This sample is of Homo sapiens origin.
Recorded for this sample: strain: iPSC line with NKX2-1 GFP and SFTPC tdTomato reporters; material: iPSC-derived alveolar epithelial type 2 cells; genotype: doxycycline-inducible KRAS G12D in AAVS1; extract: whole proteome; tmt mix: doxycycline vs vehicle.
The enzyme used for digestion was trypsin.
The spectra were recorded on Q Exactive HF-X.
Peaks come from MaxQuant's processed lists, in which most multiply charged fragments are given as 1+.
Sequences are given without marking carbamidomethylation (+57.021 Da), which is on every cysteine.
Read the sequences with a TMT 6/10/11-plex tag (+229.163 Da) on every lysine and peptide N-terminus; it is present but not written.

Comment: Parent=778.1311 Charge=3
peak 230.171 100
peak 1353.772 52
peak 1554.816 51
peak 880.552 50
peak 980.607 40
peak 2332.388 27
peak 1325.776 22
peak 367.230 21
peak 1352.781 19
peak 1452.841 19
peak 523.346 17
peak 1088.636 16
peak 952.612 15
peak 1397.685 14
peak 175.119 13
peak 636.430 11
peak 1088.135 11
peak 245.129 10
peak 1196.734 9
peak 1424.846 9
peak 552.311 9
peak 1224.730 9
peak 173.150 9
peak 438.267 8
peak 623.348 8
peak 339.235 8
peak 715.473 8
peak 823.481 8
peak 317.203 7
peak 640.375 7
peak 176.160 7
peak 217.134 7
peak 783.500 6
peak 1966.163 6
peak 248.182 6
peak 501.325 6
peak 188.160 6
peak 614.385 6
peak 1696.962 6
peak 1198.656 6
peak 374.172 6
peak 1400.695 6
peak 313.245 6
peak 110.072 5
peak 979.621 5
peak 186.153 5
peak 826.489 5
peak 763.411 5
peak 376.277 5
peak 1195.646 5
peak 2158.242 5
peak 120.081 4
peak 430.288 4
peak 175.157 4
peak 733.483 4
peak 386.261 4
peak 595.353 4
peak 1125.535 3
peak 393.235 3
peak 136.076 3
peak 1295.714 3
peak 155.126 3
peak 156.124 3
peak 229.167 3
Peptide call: HANAKPFEVPFLKF [very high, 99%]
Modifications: only the fixed ones; Chemical formula: C105[13C]12H177N22[15N]3O24; Theoretical neutral mass: 2331.3712 Da; Intensity explained: 66%; From protein: ADP-sugar pyrophosphatase (NUDT5, Q9UKK9); Location: 206-219; Organism: Homo sapiens; Residues whose order the peaks leave open: P6-F7, K13-F14
Assigned peaks: 523.346 (y2) | 636.430 (y3) | 783.500 (y4) | 880.552 (y5) | 979.621 (y6) | 1352.781 (y9) | 1966.163 (y13) | 367.230 (b1) | 438.267 (b2) | 552.311 (b3) | 623.348 (b4) | 980.607 (b5) | 1224.730 (b7) | 1353.772 (b8) | 1452.841 (b9) | 1696.962 (b11) | 339.235 (a1) | 595.353 (a4) | 952.612 (a5) | 1196.734 (a7) | 1325.776 (a8) | 1424.846 (a9) | 2332.388 (p) | 374.172 (internal PFE) | 614.385 (internal ANAK) | 715.473 (internal PFLK) | 110.072 (Imm-H) | 120.081 (Imm-F) | 230.171 (whole tag)